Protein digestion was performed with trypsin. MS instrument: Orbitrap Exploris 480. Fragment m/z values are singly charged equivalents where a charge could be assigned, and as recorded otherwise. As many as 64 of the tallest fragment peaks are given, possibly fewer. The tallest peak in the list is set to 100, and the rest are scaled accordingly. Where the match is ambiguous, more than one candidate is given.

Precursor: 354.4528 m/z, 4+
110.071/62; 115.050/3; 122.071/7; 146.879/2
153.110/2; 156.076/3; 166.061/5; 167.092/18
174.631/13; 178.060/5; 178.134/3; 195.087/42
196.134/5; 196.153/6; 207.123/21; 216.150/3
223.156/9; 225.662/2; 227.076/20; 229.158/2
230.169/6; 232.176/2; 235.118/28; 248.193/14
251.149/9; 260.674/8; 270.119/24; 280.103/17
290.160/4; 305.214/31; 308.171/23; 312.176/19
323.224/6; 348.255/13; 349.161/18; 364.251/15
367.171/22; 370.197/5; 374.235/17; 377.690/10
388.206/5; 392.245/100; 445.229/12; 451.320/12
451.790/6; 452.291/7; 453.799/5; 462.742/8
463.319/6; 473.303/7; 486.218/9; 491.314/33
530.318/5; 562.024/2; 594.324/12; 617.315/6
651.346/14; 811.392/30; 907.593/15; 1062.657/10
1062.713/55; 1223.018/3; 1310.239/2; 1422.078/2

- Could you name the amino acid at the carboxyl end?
  Glycine, written G.

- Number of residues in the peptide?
  A total of 11 residues.

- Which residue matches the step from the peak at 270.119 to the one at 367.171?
  The residue mass of proline (P) is 97.053, which matches the gap of 97.052.

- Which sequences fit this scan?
  (+304.21)-SVIGHLHPHGG, probability 0.99

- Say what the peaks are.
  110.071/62 [imm. H]; 115.050/3 [y(2)-H2O]; 122.071/7 [none]; 146.879/2 [none]
153.110/2 [none]; 156.076/3 [none]; 166.061/5 [none]; 167.092/18 [none]
174.631/13 [none]; 178.060/5 [none]; 178.134/3 [none]; 195.087/42 [none]
196.134/5 [none]; 196.153/6 [none]; 207.123/21 [none]; 216.150/3 [none]
223.156/9 [none]; 225.662/2 [none]; 227.076/20 [none]; 229.158/2 [none]
230.169/6 [none]; 232.176/2 [none]; 235.118/28 [none]; 248.193/14 [none]
251.149/9 [none]; 260.674/8 [none]; 270.119/24 [y(3)]; 280.103/17 [none]
290.160/4 [none]; 305.214/31 [whole tag]; 308.171/23 [IGH internal]; 312.176/19 [none]
323.224/6 [none]; 348.255/13 [none]; 349.161/18 [y(4)-H2O]; 364.251/15 [a(1)]
367.171/22 [y(4)]; 370.197/5 [none]; 374.235/17 [none]; 377.690/10 [y(7)++]
388.206/5 [HLH internal]; 392.245/100 [b(1)]; 445.229/12 [GHLH internal]; 451.320/12 [none]
451.790/6 [none]; 452.291/7 [none]; 453.799/5 [none]; 462.742/8 [y(9)++]
463.319/6 [a(2)]; 473.303/7 [b(2)-H2O]; 486.218/9 [none]; 491.314/33 [b(2)]
530.318/5 [none]; 562.024/2 [none]; 594.324/12 [none]; 617.315/6 [y(6)]
651.346/14 [none]; 811.392/30 [y(8)]; 907.593/15 [none]; 1062.657/10 [none]
1062.713/55 [none]; 1223.018/3 [none]; 1310.239/2 [none]; 1422.078/2 [none]

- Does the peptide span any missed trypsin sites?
  No site was missed.

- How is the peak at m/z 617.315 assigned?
  m/z 617.315 is due to y(6), that is, the last 6 residues (LHPHGG), charge 1+.